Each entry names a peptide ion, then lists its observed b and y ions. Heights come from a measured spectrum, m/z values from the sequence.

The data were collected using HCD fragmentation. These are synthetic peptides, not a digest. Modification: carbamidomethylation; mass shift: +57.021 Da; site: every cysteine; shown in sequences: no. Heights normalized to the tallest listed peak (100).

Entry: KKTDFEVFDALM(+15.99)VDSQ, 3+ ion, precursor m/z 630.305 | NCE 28
(129.102,14) [b2++],
(147.076,100) [y1],
(234.108,68) [y2],
(257.197,3) [b2],
(349.135,11) [y3],
(358.245,3) [b3],
(375.195,11) [b6++],
(424.729,30) [b7++],
(448.204,7) [y4],
(473.272,5) [b4],
(498.263,12) [b8++],
(555.777,22) [b9++],
(591.295,23) [b10++],
(595.239,9) [y5],
(620.340,4) [b5],
(647.838,40) [b11++],
(708.323,5) [y6],
(721.355,72) [b12++],
(749.383,25) [b6],
(770.889,24) [b13++],
(828.403,69) [b14++],
(848.451,31) [b7],
(871.919,40) [b15++],
(995.520,6) [b8],
(1041.456,3) [y9],
(1110.547,6) [b9],
(1181.584,6) [b10],
(1294.668,5) [b11]

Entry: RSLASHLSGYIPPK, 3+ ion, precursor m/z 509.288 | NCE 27
(147.113,14) [y1],
(171.113,3) [y3++],
(244.140,4) [b2],
(244.166,26) [y2],
(326.680,82) [b6++],
(341.218,100) [y3],
(381.213,2) [y7++],
(383.222,46) [b7++],
(426.738,21) [b8++],
(428.262,5) [b4],
(454.302,3) [y4],
(455.249,29) [b9++],
(506.285,5) [y9++],
(515.294,20) [b5],
(536.780,93) [b10++],
(585.319,3) [y11++],
(593.322,86) [b11++],
(641.849,7) [b12++],
(652.353,31) [b6],
(674.387,14) [y6],
(685.377,6) [y13++],
(761.419,67) [y7],
(765.437,2) [b7],
(874.503,20) [y8],
(1072.553,6) [b10],
(1185.637,3) [b11]

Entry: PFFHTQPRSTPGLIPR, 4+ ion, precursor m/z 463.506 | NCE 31
(136.589,4) [y2++],
(175.119,25) [y1],
(193.132,4) [y3++],
(245.128,11) [b2],
(272.172,100) [y2],
(326.711,9) [y6++],
(379.685,1) [b6++],
(385.256,33) [y3],
(392.197,6) [b3],
(400.537,2) [b10+++],
(451.895,4) [b12+++],
(487.276,11) [y13+++],
(498.340,12) [y4],
(529.256,5) [b4],
(536.299,4) [y14+++],
(547.327,32) [y10++],
(555.361,24) [y5],
(585.321,11) [y15+++],
(600.301,17) [b10++],
(611.357,8) [y11++],
(630.303,1) [b5],
(652.414,8) [y6],
(661.881,21) [y12++],
(677.339,56) [b12++],
(730.410,12) [y13++],
(733.881,20) [b13++],
(758.362,4) [b6]

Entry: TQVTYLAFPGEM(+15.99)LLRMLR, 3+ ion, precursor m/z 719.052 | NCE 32
(175.119,8) [y1],
(230.114,100) [b2],
(329.182,19) [b3],
(430.230,6) [b4],
(474.778,3) [y7++],
(616.336,13) [y10++],
(689.870,19) [y11++],
(725.389,46) [y12++],
(781.931,41) [y13++],
(863.463,40) [y14++],
(913.986,79) [y15++],
(963.521,71) [y16++],
(1231.665,1) [y10]

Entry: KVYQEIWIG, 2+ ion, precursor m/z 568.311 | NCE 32
(189.123,39) [y2],
(228.171,2) [b2],
(324.671,3) [b5++],
(375.203,4) [y3],
(391.234,4) [b3],
(474.253,12) [b7++],
(519.293,5) [b4],
(648.335,28) [b5],
(745.388,3) [y6],
(761.419,100) [b6],
(947.499,85) [b7]

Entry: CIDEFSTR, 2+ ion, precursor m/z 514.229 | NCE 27
(175.119,2) [y1],
(274.122,17) [b2],
(276.167,2) [y2],
(363.199,10) [y3],
(389.149,7) [b3],
(510.267,18) [y4],
(518.192,3) [b4],
(639.310,15) [y5],
(754.337,100) [y6],
(867.421,6) [y7]

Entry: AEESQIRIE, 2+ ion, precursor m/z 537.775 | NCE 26
(201.087,77) [b2],
(261.145,8) [y2],
(330.130,16) [b3],
(407.706,3) [b7++],
(417.162,3) [b4],
(437.735,6) [y7++],
(502.256,3) [y8++],
(530.330,12) [y4],
(658.388,15) [y5],
(745.420,58) [y6],
(814.405,33) [b7],
(874.463,100) [y7],
(1003.505,5) [y8]

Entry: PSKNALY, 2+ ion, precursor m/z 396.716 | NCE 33
(182.081,100) [y1],
(185.092,11) [b2],
(249.637,9) [b5++],
(295.165,11) [y2],
(306.179,11) [b6++],
(313.187,20) [b3],
(498.267,49) [b5],
(608.340,7) [y5],
(611.351,15) [b6],
(695.372,17) [y6]

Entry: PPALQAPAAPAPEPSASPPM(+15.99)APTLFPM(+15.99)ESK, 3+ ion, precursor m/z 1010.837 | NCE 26
(234.145,3) [y2],
(379.234,2) [b4],
(507.293,2) [b5],
(578.330,11) [b6],
(607.276,34) [y5],
(690.831,5) [y12++],
(739.357,100) [y13++],
(746.420,7) [b8],
(754.344,11) [y6],
(782.873,8) [y14++],
(817.457,31) [b9],
(867.428,3) [y7],
(910.434,13) [y17++],
(985.547,39) [b11],
(1023.482,4) [y19++],
(1065.529,12) [y9],
(1136.566,4) [y10],
(1211.642,33) [b13],
(1380.654,8) [y12],
(1395.727,2) [b15],
(1466.764,4) [b16],
(1477.707,20) [y13],
(1553.796,25) [b17],
(1564.739,4) [y14]

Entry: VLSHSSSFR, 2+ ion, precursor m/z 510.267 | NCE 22
(175.119,4) [y1],
(213.160,18) [b2],
(300.192,4) [b3],
(360.675,20) [y6++],
(404.191,100) [y7++],
(437.251,6) [b4],
(460.733,26) [y8++],
(496.251,8) [y4],
(524.283,5) [b5],
(583.283,20) [y5],
(720.342,7) [y6],
(807.374,40) [y7],
(920.458,1) [y8]

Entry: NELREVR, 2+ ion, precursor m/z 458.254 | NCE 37
(175.119,67) [y1],
(244.093,29) [b2],
(274.187,100) [y2],
(280.169,4) [y4++],
(321.664,2) [b5++],
(336.711,94) [y5++],
(357.177,4) [b3],
(401.233,4) [y6++],
(403.230,29) [y3],
(513.278,24) [b4],
(559.331,2) [y4],
(642.321,36) [b5],
(672.415,2) [y5],
(741.389,11) [b6],
(801.458,1) [y6]

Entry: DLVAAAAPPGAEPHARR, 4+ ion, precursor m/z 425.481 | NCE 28
(175.119,11) [y1],
(229.118,11) [b2],
(318.688,11) [y5++],
(328.187,4) [b3],
(330.846,10) [y9+++],
(331.220,2) [y2],
(363.197,33) [y10+++],
(399.224,6) [b4],
(447.239,12) [y8++],
(470.261,8) [b5],
(495.765,100) [y9++],
(541.298,9) [b6],
(544.291,41) [y10++],
(579.810,8) [y11++],
(612.335,4) [b7],
(615.329,9) [y12++],
(636.369,2) [y5],
(650.847,14) [y13++],
(686.366,4) [y14++]

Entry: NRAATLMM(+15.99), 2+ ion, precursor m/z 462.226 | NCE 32
(166.053,100) [y1],
(271.151,4) [b2],
(297.094,26) [y2],
(342.188,2) [b3],
(413.226,5) [b4],
(514.273,22) [b5],
(627.357,54) [b6],
(758.398,31) [b7]

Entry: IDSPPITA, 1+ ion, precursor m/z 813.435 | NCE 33
(191.103,3) [y2],
(229.118,3) [b2],
(316.150,4) [b3],
(401.239,11) [y4],
(413.203,6) [b4],
(498.292,100) [y5],
(510.256,11) [b5],
(585.324,6) [y6],
(623.340,6) [b6],
(724.388,4) [b7]